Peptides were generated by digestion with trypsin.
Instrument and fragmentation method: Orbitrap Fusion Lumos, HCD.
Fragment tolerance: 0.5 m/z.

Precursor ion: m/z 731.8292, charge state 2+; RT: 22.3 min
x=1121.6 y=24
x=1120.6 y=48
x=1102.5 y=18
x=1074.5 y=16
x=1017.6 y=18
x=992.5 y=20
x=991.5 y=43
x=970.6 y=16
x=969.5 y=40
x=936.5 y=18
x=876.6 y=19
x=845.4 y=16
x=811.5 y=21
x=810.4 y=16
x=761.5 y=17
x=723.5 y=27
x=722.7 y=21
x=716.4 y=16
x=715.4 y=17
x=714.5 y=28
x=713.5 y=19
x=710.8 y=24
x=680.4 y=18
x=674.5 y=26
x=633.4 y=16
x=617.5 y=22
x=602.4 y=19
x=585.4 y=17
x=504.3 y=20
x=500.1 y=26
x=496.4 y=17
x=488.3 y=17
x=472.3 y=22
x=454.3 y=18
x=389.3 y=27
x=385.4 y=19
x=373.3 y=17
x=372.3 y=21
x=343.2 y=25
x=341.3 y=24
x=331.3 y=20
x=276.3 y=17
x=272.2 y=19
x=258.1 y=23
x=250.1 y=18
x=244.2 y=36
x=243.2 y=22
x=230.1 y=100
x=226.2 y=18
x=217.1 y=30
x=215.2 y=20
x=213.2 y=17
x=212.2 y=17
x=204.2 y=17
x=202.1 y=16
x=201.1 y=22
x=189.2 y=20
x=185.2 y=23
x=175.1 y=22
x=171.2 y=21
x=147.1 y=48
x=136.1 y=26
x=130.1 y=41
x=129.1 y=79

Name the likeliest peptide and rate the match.
DNLEDDKEDLEK
Conf.: 99%

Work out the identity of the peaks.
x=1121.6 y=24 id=y(9) isotope
x=1120.6 y=48 id=y(9)
x=1102.5 y=18 id=y(9)-H2O
x=1074.5 y=16 id=b(9)
x=1017.6 y=18 id=?
x=992.5 y=20 id=y(8) isotope
x=991.5 y=43 id=y(8)
x=970.6 y=16 id=?
x=969.5 y=40 id=?
x=936.5 y=18 id=?
x=876.6 y=19 id=y(7)
x=845.4 y=16 id=?
x=811.5 y=21 id=?
x=810.4 y=16 id=?
x=761.5 y=17 id=y(6)
x=723.5 y=27 id=?
x=722.7 y=21 id=?
x=716.4 y=16 id=?
x=715.4 y=17 id=?
x=714.5 y=28 id=?
x=713.5 y=19 id=?
x=710.8 y=24 id=?
x=680.4 y=18 id=?
x=674.5 y=26 id=y(11)++
x=633.4 y=16 id=y(5)
x=617.5 y=22 id=y(10)++
x=602.4 y=19 id=?
x=585.4 y=17 id=?
x=504.3 y=20 id=y(4)
x=500.1 y=26 id=?
x=496.4 y=17 id=y(8)++
x=488.3 y=17 id=?
x=472.3 y=22 id=b(4)
x=454.3 y=18 id=b(4)-H2O
x=389.3 y=27 id=y(3)
x=385.4 y=19 id=?
x=373.3 y=17 id=?
x=372.3 y=21 id=y(3)-NH3 or y(6)-H2O++
x=343.2 y=25 id=b(3)
x=341.3 y=24 id=?
x=331.3 y=20 id=?
x=276.3 y=17 id=y(2)
x=272.2 y=19 id=?
x=258.1 y=23 id=?
x=250.1 y=18 id=?
x=244.2 y=36 id=?
x=243.2 y=22 id=?
x=230.1 y=100 id=b(2)
x=226.2 y=18 id=?
x=217.1 y=30 id=?
x=215.2 y=20 id=?
x=213.2 y=17 id=b(2)-NH3
x=212.2 y=17 id=b(2)-H2O
x=204.2 y=17 id=?
x=202.1 y=16 id=?
x=201.1 y=22 id=?
x=189.2 y=20 id=?
x=185.2 y=23 id=?
x=175.1 y=22 id=?
x=171.2 y=21 id=?
x=147.1 y=48 id=y(1)
x=136.1 y=26 id=?
x=130.1 y=41 id=?
x=129.1 y=79 id=y(1)-H2O

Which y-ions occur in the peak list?
y1, y2, y3, y4, y5, y6, y7, y8, y9, y10 and y11.

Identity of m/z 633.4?
m/z 633.4 corresponds to y(5), i.e. the last 5 residues (EDLEK), charge 1+.

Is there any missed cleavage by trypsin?
n = 1; after K7.